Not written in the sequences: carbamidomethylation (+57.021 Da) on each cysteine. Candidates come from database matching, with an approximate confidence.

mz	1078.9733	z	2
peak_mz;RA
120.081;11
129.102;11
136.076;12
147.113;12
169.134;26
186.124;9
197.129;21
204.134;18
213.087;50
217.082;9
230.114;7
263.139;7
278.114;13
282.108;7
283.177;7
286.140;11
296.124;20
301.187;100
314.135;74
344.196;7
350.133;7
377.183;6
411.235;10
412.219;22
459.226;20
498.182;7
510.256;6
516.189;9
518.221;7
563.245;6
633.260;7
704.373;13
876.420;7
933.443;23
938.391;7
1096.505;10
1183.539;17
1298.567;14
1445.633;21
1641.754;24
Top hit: DSPDTPVFDSYGGDFQQPGK
Chance of being right: 98%
Other possibilities: -
Theoretical neutral mass: 2155.9334 Da | Precursor mass error: -0.6 ppm | Backbone bonds with an ion: 11 of 19 | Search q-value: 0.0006 | Neutral mass: 2155.932 Da
Labelled peaks: 147.113: y1, 204.134: y2, 301.187: y3, 704.373: y6, 876.420: y8, 933.443: y9, 1096.505: y10, 1183.539: y11, 1298.567: y12, 1445.633: y13, 1641.754: y15, 516.189: b5, 129.102: y1-H2O, 186.124: y2-H2O, 283.177: y3-H2O, 411.235: y4-H2O, 412.219: y4-NH3, 282.108: b3-H2O, 498.182: b5-H2O, 169.134: internal PV-CO, 197.129: internal PV, 213.087: internal PD, 217.082: internal DT, 278.114: internal YGG, 296.124: internal PDT-H2O, 314.135: internal PDT, 344.196: internal PVF, 350.133: internal FDS, 459.226: internal PVFD, 510.256: internal PDTPV, 120.081: immonium F, 136.076: immonium Y

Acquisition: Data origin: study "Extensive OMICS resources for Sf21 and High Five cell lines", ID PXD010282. Species in the dataset: Spodoptera frugiperda and Trichoplusia ni. Experimental condition: strain: Sf21; material: cells; extract: tryptic peptides, high pH reversed-phase prefractionated; method: MaxQuant Andromeda peak list, HCD FTMS. Proteolytic enzyme: trypsin. Multiply charged fragments may be listed at their singly charged m/z, since the data were charge-deconvoluted.